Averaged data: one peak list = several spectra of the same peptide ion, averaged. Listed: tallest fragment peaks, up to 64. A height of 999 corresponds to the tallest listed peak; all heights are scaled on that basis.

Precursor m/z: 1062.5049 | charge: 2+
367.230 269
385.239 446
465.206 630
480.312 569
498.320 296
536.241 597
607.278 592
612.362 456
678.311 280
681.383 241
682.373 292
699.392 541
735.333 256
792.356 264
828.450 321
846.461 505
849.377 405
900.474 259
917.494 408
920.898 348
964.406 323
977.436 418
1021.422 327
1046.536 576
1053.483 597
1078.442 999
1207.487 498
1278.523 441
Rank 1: AVLTLNSFAEGGDGGGAAAC[Carbamidomethyl]TGK
Probability: 99%
Close rivals: none close
Modified residues: carbamidomethylation on C20; Formula: C88H142N26O33S; Share of listed intensity explained: 100%; Cleavages seen: 18 of 22; Species: Zea mays
What each peak is: 367.230 b4-H2O; 385.239 b4; 465.206 y4; 480.312 b5-H2O; 498.320 b5; 536.241 y5; 607.278 y6; 612.362 b6; 678.311 y7; 681.383 b7-H2O; 682.373 b7-NH3; 699.392 b7; 735.333 y8; 792.356 y9; 828.450 b8-H2O; 846.461 b8; 849.377 y10; 900.474 b9-NH3; 917.494 b9; 920.898 y20(2+); 964.406 y11; 977.436 y21(2+); 1021.422 y12; 1046.536 b10; 1053.483 prec-H2O(2+); 1078.442 y13; 1207.487 y14; 1278.523 y15

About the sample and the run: The sample was sourced from Zea mays. Fragmentation = CID.